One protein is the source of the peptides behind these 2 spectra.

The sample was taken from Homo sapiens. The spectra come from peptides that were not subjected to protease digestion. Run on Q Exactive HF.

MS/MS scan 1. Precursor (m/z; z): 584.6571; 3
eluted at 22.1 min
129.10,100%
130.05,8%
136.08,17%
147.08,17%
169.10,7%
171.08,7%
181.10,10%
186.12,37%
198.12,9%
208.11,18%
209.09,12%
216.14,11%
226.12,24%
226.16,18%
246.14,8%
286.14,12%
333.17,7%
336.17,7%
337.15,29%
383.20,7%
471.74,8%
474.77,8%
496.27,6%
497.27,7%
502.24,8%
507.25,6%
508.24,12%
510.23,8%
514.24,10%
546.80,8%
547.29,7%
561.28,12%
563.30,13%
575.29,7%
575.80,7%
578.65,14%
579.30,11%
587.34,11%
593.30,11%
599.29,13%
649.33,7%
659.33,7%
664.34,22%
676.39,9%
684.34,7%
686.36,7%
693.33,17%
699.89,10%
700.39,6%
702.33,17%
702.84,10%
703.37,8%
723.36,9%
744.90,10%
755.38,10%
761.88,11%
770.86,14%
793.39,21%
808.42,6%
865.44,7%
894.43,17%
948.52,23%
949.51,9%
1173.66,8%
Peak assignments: 130.05 (y1-NH3), 147.08 (y1), 198.12 (a2), 208.11 (b2-H2O), 209.09 (b2-NH3), 226.12 (b2), 246.14 (y2), 336.17 (b3-H2O), 337.15 (b3-NH3), 383.20 (y3), 474.77 (y8++), 561.28 (b5-H2O), 578.65 (precursor-H2O+++), 587.34 (y10++), 699.89 (y12++), 744.90 (b13-H2O++), 948.52 (y8), 1173.66 (y10)
Putative peptide: QPQPQPKPQVQLHVQ
Probability correct: 99%

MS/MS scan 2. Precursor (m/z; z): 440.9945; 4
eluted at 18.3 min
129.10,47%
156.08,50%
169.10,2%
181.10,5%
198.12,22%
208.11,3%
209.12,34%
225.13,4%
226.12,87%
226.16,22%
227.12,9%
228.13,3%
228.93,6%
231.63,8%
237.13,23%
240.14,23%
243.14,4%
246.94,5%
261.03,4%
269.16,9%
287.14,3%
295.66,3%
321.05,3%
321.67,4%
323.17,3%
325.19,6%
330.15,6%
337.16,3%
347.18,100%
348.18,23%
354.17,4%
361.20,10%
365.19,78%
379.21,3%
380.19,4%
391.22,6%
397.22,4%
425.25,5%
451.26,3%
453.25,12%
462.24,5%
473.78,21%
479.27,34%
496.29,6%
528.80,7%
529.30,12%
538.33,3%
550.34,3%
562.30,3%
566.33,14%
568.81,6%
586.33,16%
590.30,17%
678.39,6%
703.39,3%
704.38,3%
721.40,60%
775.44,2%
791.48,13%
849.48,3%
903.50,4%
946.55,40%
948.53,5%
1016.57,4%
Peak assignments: 156.08 (y1), 198.12 (int QP-CO), 226.12 (int QP), 231.63 (b4++), 237.13 (b2), 269.16 (y2), 287.14 (b5-NH3++), 295.66 (b5++), 323.17 (int PQP), 325.19 (int VQP), 347.18 (b3-H2O), 354.17 (int QPQ), 361.20 (y6++), 365.19 (b3), 380.19 (y3-NH3), 391.22 (y10+++), 397.22 (y3), 425.25 (y7++), 451.26 (int PQPK), 453.25 (int VQPQ), 462.24 (b4), 473.78 (y8++), 496.29 (y4), 529.30 (y9-NH3++), 566.33 (int PQVQL), 586.33 (y10++), 590.30 (b5), 678.39 (int PKPQVQ), 721.40 (y6), 946.55 (y8)
Putative peptide: HVQPQPQPKPQVQLH
Probability correct: 99%

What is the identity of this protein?
Zyxin (ZYX, Q15942).

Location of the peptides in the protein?
HVQPQPQPKPQVQLH (223-237), QPQPQPKPQVQLHVQ (225-239).

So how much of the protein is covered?
Coverage: 17 of 572 residues, 3%.